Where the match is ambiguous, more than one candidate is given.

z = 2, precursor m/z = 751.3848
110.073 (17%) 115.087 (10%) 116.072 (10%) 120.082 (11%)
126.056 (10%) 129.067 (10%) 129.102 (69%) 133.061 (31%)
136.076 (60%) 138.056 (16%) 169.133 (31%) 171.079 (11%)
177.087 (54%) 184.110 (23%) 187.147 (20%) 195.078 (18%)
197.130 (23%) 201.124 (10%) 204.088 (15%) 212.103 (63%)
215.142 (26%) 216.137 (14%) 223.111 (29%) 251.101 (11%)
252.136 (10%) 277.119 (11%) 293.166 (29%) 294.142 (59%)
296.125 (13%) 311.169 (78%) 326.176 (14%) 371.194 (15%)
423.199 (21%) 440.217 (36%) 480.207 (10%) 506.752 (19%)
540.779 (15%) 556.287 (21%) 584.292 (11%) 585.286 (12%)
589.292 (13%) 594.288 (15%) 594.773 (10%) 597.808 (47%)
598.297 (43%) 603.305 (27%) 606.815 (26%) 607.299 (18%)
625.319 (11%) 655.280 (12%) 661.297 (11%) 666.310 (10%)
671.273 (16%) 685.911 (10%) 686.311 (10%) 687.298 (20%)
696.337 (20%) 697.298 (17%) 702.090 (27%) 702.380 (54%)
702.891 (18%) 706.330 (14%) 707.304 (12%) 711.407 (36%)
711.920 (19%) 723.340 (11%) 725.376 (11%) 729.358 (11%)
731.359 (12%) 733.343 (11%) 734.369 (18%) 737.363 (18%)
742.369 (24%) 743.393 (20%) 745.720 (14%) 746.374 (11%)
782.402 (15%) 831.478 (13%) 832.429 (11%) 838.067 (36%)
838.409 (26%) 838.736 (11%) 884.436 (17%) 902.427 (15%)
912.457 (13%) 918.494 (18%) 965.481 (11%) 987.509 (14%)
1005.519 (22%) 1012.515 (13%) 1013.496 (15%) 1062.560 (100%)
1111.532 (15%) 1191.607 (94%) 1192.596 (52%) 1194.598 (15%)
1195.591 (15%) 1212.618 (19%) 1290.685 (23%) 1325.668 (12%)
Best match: NPVEGSSGRQVTITG (99%)
Theoretical neutral mass: 1500.7532 Da
Share of listed intensity explained: 46%
Cleavages seen: 11 of 14
Source protein: Poly(rC)-binding protein 1 (PCBP1, Q15365)
Residues: 317-331
Precursor neutral mass: 1500.755 Da
Order not shown by the fragments: N1-P2, G8-R9, T14-G15
Labelled peaks:
y11 1062.56
y12 1191.61
b3 311.17
b2 212.10
b3-NH3 294.14
y2 177.09
b12-H2O++ 597.81
b12-NH3++ 598.30
b4 440.22
int PV-CO 169.13
b3-H2O 293.17
int TI 215.14
b12++ 606.82
precursor-H2O++ 742.37
int PV 197.13
a2 184.11
y13 1290.69
y10 1005.52
b11++ 556.29
int TI-CO 187.15
b12 1212.62
b10++ 506.75
y9 918.49
b2-NH3 195.08
b9 884.44
b12-NH3 1195.59
b11 1111.53
b12-H2O 1194.60
y10-H2O 987.51
y8 831.48
b13 1325.67
int VT 201.12
b5-NH3 480.21

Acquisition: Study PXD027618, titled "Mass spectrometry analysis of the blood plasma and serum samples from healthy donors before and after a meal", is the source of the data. The material is from Homo sapiens. The sample: material: blood serum; clinical group: healthy; extract: endogenous peptides (below 10 kDa ultrafiltrate, C18 desalted). Sample preparation did not include digestion with a protease. Note that the instrument was Q Exactive HF.